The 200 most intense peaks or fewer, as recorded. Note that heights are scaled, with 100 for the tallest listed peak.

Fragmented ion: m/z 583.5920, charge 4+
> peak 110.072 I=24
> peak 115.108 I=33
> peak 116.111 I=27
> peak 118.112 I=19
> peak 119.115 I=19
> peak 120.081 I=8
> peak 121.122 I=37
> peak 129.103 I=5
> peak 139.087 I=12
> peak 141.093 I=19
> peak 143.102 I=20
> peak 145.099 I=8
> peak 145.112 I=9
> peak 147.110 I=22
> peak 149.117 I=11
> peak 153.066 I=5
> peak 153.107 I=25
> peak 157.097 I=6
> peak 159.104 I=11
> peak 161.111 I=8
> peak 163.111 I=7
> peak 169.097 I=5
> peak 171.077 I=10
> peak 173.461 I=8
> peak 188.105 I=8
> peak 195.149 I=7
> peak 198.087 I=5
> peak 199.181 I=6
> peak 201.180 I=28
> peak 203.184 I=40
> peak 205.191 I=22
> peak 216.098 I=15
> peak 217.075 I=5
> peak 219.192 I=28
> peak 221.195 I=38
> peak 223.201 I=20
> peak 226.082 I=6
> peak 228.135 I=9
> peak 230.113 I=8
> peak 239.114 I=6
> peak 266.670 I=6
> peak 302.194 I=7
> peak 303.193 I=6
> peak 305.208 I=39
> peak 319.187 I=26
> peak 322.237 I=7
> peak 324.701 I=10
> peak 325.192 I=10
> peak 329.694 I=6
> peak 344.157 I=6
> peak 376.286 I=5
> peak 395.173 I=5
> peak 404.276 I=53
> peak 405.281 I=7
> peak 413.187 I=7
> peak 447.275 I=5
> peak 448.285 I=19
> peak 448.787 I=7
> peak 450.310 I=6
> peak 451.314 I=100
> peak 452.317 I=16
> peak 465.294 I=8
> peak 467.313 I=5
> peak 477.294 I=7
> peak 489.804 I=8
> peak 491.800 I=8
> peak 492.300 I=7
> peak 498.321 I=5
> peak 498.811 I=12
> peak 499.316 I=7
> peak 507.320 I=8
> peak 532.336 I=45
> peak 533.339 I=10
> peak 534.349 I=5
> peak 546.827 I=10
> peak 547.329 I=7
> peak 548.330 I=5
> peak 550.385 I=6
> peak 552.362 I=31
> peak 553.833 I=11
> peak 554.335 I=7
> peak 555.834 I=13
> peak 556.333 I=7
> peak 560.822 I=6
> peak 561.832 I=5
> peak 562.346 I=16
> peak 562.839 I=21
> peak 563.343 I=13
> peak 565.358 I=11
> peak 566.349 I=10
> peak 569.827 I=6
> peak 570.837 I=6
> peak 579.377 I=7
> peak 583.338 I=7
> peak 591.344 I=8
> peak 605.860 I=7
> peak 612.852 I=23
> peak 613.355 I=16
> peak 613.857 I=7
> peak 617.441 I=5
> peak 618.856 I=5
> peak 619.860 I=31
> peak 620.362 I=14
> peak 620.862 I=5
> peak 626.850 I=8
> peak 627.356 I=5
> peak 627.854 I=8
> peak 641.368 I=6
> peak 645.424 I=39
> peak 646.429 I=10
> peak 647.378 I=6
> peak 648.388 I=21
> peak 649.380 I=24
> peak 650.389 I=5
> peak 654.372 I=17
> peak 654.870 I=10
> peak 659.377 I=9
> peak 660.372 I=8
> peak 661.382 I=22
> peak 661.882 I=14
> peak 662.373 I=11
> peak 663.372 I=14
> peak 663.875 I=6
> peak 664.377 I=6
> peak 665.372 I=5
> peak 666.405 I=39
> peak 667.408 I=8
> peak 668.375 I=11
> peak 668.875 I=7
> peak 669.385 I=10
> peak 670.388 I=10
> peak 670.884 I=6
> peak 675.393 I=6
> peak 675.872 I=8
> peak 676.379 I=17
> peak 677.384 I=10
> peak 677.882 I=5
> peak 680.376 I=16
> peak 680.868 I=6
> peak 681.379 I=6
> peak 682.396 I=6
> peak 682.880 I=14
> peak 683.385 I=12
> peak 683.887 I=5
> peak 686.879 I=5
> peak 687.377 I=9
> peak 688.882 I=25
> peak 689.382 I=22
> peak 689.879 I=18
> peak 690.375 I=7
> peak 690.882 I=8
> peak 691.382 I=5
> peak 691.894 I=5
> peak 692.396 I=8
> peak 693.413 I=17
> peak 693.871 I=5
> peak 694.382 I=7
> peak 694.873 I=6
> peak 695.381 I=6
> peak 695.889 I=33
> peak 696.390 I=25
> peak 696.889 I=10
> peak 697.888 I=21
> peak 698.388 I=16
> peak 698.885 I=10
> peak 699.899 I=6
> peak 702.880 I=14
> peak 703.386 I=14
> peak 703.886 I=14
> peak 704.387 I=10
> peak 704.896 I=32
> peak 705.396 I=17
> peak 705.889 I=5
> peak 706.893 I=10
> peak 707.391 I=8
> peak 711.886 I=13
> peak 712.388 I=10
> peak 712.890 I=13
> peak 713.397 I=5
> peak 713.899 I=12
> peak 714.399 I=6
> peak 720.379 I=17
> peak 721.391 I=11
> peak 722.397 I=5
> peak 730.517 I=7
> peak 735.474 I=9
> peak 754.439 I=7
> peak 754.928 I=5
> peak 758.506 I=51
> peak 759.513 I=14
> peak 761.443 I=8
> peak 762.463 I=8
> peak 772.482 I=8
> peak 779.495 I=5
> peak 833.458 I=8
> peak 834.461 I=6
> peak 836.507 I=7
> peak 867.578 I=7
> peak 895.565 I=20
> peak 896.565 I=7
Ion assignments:
y1 +K[+304.2054]	451.31
y2 +Q	579.38
y3 +N	693.41
y9++	675.39
b1 +[+304.2054]-V	404.28
b2 +Q	532.34
b3 +L	645.42
b4 +L	758.51
b5 +H	895.57
b5++	448.29
b6++ +S	491.80
b7++ +Q	555.83
b8++ +N	612.85
b9++ +T	663.37
b10++ +S	706.89
y2-NH3	562.35
y3-NH3	676.38
b7-H2O++	546.83
b9-H2O++	654.37
b10-H2O++	697.89
b11-H2O++	754.44
b11-NH3++	754.93
a1	376.29
int(QNT)	344.16
imm(H)	110.07
reporter ion	115.11
reporter ion	116.11
reporter ion	118.11
reporter ion	119.12
reporter ion	121.12
b1 isotope	405.28
b5++ isotope	448.79
y1 isotope	452.32
b6++ isotope	492.30
b2 isotope	533.34
b7-H2O++ isotope	547.33
b7++ isotope	556.33
b8++ isotope	613.36
b8++ 2nd isotope	613.86
b3 isotope	646.43
b9-H2O++ isotope	654.87
b9++ isotope	663.88
b9++ 2nd isotope	664.38
y3-NH3 isotope	677.38
b10-H2O++ isotope	698.39
b10-H2O++ 2nd isotope	698.89
b10++ isotope	707.39
b4 isotope	759.51
b5 isotope	896.57
Putative peptide: [+304.2054]-VQLLHSQNTSLINQK[+304.2054] [99%]
Formula: C88[13C]14H175N29[15N]2O30; Error: -6.1 ppm; Intensity explained: 34%; Bonds covered: 13 of 14; Measured neutral mass: 2330.339 Da; Stretches of unproven order: none

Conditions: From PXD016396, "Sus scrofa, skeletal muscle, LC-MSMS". This one is from Sus scrofa domesticus. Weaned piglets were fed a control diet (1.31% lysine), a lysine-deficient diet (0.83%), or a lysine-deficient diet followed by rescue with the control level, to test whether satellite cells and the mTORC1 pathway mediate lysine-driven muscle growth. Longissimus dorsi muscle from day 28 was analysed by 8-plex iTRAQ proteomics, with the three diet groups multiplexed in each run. Conditions of this sample: run type: fraction series; strain: Duroc x Landrace x Large White crossbred; material: longissimus dorsi skeletal muscle; multiplexed diets: control (1.31% lysine), lysine deficiency (0.83% lysine), lysine rescue, pooled reference; fraction: 10. The enzyme used for digestion was trypsin. For these measurements the instrument was Orbitrap Fusion and fragmentation was done by HCD.